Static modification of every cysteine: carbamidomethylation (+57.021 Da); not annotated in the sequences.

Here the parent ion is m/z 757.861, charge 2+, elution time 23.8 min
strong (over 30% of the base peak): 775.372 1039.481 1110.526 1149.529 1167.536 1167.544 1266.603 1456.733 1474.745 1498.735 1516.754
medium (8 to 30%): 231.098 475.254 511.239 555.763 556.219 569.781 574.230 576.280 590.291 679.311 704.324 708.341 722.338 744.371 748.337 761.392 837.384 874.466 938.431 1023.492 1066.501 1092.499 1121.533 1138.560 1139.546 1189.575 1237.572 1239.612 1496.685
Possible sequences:
1) TPGHPEVGYTAGVET: 85%
Calculated monoisotopic mass: 1513.7049 Da | Intensity explained: 38% | Protein match: Transketolase 1 (tktA, P27302) | Location: 97-111 | Precursor neutral mass: 1513.707 Da | Cleavage: one end was not made by the enzyme | Stretches of unproven order: T1-G8, E14-T15
Assigned peaks: 231.098 is y2-H2O; 511.239 is b10-H2O++; 555.763 is b11++; 722.338 is y7-H2O; 775.372 is b8; 938.431 is b9; 1039.481 is b10; 1092.499 is b11-H2O; 1110.526 is b11; 1139.546 is a12; 1149.529 is b12-H2O; 1167.544 is b12; 1266.603 is b13

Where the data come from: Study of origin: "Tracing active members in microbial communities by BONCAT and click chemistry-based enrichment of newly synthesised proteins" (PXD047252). Species listed for the study: Saccharomyces cerevisiae and Escherichia coli str. K-12 substr. W3110. Recorded for this sample: extract: newly synthesised protein eluate (amino acid-blocked streptavidin beads). Proteolytic enzyme: trypsin. Spectrometer: Bruker Daltonics timsTOF series.